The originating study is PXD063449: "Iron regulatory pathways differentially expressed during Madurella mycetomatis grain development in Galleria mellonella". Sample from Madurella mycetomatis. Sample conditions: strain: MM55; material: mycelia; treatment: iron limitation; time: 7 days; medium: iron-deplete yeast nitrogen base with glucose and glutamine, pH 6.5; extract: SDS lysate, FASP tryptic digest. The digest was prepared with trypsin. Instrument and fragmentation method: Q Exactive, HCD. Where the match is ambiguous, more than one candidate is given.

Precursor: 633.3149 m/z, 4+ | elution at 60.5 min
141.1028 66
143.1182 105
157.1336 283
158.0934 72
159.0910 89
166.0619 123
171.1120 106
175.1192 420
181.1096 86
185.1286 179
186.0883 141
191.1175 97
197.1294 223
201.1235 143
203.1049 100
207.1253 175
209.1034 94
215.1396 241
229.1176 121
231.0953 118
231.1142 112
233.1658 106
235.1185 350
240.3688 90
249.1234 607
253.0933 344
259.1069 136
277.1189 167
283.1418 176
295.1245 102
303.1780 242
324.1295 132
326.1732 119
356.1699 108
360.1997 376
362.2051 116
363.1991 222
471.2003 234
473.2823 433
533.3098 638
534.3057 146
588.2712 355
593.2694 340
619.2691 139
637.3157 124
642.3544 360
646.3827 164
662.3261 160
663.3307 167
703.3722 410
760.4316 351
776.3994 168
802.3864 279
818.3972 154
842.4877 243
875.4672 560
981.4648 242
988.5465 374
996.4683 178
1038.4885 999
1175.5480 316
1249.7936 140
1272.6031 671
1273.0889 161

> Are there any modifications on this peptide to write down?
No.

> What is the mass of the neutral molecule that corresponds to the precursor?
(m/z − 1.00728) × 4 = 2529.230 Da.

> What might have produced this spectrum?
IAFAHDFITELPHGYDTEIGQR
Certainty: near certain, 99%

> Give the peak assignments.
m/z 157.1336: a2+
m/z 158.0934: y1-NH3+
m/z 175.1192: y1+
m/z 185.1286: b2+
m/z 303.1780: y2+
m/z 324.1295: AHD internal
m/z 356.1699: FAH internal
m/z 360.1997: y3+
m/z 362.2051: FIT internal
m/z 471.2003: FAHD internal
m/z 473.2823: y4+
m/z 588.2712: y10++
m/z 637.3157: b6-H2O+
m/z 703.3722: y6+
m/z 802.3864: b7+
m/z 818.3972: y7+
m/z 981.4648: y8+
m/z 1038.4885: y9+
m/z 1175.5480: y10+
m/z 1272.6031: y11+
Probably co-isolated: EFLDNLGLTSR (2+, m/z 632.83): b2+ 277.1189, y3+ 363.1991, b5+ 619.2691, y7+ 760.4316, y9+ 988.5465